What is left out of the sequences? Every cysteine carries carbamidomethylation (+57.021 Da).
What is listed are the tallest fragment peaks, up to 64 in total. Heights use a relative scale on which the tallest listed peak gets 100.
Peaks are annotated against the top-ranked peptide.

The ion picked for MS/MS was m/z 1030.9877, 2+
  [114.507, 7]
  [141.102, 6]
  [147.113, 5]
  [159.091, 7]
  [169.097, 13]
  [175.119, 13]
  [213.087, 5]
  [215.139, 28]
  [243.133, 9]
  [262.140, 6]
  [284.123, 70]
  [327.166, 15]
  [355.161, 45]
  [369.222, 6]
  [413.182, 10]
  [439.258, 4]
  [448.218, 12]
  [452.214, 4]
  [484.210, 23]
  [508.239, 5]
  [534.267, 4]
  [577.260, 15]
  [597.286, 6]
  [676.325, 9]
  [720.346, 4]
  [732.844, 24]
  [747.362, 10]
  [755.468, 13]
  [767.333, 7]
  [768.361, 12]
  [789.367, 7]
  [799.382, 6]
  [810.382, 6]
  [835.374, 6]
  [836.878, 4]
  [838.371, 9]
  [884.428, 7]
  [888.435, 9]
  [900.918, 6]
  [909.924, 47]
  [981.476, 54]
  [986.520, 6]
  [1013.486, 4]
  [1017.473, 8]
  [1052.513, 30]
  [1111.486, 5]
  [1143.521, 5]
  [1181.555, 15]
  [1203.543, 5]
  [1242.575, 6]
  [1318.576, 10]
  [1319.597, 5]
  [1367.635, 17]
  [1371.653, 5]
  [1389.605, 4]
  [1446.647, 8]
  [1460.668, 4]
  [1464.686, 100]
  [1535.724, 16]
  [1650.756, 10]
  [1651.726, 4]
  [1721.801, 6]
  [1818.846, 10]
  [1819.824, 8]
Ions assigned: 141.102 is internal PA-28, 147.113 is y1, 159.091 is Imm-W, 169.097 is internal PA, 215.139 is a2, 243.133 is b2, 262.140 is y2, 284.123 is internal PAD, 355.161 is internal PADA, 413.182 is internal PWE, 448.218 is y3, 452.214 is internal PADAP, 508.239 is b5-18, 534.267 is internal PHAVE, 577.260 is y4, 597.286 is b6, 676.325 is y5, 720.346 is internal PHAVEW, 732.844 is y12^2, 747.362 is y6, 768.361 is y13^2, 884.428 is y7, 900.918 is y16-18^2, 909.924 is y16^2, 981.476 is y8, 1052.513 is y9, 1181.555 is y10, 1367.635 is y11, 1464.686 is y12, 1535.724 is y13, 1650.756 is y14, 1721.801 is y15, 1818.846 is y16
Sequence: EIPADAPWEAPHAVEWDK, probability 0.99
Modifications: none; Intensity explained: 73%; Backbone bonds with an ion: 16 of 17; Source protein: Amine oxidase [flavin-containing] A (MAOA, P21398); Residues: 137-154; Taxon: Bos taurus

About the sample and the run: Taxonomy: Bos taurus. Sample conditions: strain: Holstein; material: rumen epithelium. Cleavage enzyme: trypsin. Measured on Q Exactive HF (HCD).